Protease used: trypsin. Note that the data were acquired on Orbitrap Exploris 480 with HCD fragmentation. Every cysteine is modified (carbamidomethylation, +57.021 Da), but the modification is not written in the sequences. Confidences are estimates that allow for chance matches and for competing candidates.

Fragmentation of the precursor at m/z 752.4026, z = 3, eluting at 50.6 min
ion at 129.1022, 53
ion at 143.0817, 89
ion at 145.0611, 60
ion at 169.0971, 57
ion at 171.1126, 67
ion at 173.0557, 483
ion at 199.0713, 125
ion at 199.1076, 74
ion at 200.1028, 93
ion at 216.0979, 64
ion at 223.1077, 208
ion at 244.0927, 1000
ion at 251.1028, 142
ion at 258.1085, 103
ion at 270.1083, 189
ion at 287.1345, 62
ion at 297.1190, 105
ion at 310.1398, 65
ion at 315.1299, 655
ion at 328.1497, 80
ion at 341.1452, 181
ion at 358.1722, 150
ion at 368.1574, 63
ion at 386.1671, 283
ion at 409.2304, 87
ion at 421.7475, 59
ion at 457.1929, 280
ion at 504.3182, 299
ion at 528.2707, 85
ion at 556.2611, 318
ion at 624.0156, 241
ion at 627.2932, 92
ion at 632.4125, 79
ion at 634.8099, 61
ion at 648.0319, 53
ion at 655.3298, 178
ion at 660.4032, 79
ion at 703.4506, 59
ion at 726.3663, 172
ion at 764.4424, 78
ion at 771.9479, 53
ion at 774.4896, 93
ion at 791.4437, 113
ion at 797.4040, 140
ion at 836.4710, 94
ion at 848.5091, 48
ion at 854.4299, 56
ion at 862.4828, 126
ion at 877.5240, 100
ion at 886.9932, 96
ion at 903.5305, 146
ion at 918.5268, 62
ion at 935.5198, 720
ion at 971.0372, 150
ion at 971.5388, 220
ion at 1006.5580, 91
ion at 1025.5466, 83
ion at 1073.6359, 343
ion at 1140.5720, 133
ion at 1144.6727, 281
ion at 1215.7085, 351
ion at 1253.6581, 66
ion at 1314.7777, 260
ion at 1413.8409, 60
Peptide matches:
1. DGAAAPTEEVVAAGLEAAKPFIK: 0.99
Modified residues: none
Chemical formula: C101H163N25O33
Calculated mass: 2254.1845 Da
From protein: Polyribonucleotide nucleotidyltransferase (pnp, A0A2A2UG77)
Protein positions: 215-237
Precursor neutral mass: 2254.186 Da
Fragment matches:
ion at 129.1022, 53 "y1-H2O+"
ion at 143.0817, 89 "int AA"
ion at 145.0611, 60 "a2+"
ion at 169.0971, 57 "int AP"
ion at 171.1126, 67 "int VA"
ion at 173.0557, 483 "b2+"
ion at 199.0713, 125 "n/a"
ion at 199.1076, 74 "int PT"
ion at 200.1028, 93 "int GAA"
ion at 216.0979, 64 "a3+"
ion at 223.1077, 208 "n/a"
ion at 244.0927, 1000 "b3+"
ion at 251.1028, 142 "n/a"
ion at 258.1085, 103 "n/a"
ion at 270.1083, 189 "n/a"
ion at 287.1345, 62 "a4+"
ion at 297.1190, 105 "b4-H2O+"
ion at 310.1398, 65 "int PTE-H2O"
ion at 315.1299, 655 "b4+"
ion at 328.1497, 80 "int PTE"
ion at 341.1452, 181 "n/a"
ion at 358.1722, 150 "a5+"
ion at 368.1574, 63 "b5-H2O+"
ion at 386.1671, 283 "b5+"
ion at 409.2304, 87 "n/a"
ion at 421.7475, 59 "n/a"
ion at 457.1929, 280 "int PTEE"
ion at 504.3182, 299 "y4+"
ion at 528.2707, 85 "n/a"
ion at 556.2611, 318 "int PTEEV"
ion at 624.0156, 241 "n/a"
ion at 627.2932, 92 "n/a"
ion at 632.4125, 79 "y5+"
ion at 634.8099, 61 "n/a"
ion at 648.0319, 53 "n/a"
ion at 655.3298, 178 "int PTEEVV"
ion at 660.4032, 79 "n/a"
ion at 703.4506, 59 "y6+"
ion at 726.3663, 172 "n/a"
ion at 764.4424, 78 "n/a"
ion at 771.9479, 53 "y15++"
ion at 774.4896, 93 "y7+"
ion at 791.4437, 113 "n/a"
ion at 797.4040, 140 "n/a"
ion at 836.4710, 94 "y16++"
ion at 848.5091, 48 "n/a"
ion at 854.4299, 56 "n/a"
ion at 862.4828, 126 "n/a"
ion at 877.5240, 100 "n/a"
ion at 886.9932, 96 "y17++"
ion at 903.5305, 146 "y8+"
ion at 918.5268, 62 "n/a"
ion at 935.5198, 720 "y18++"
ion at 971.0372, 150 "y19++"
ion at 971.5388, 220 "y19++ isotope"
ion at 1006.5580, 91 "y20++"
ion at 1025.5466, 83 "n/a"
ion at 1073.6359, 343 "y10+"
ion at 1140.5720, 133 "n/a"
ion at 1144.6727, 281 "y11+"
ion at 1215.7085, 351 "y12+"
ion at 1253.6581, 66 "n/a"
ion at 1314.7777, 260 "y13+"
ion at 1413.8409, 60 "y14+"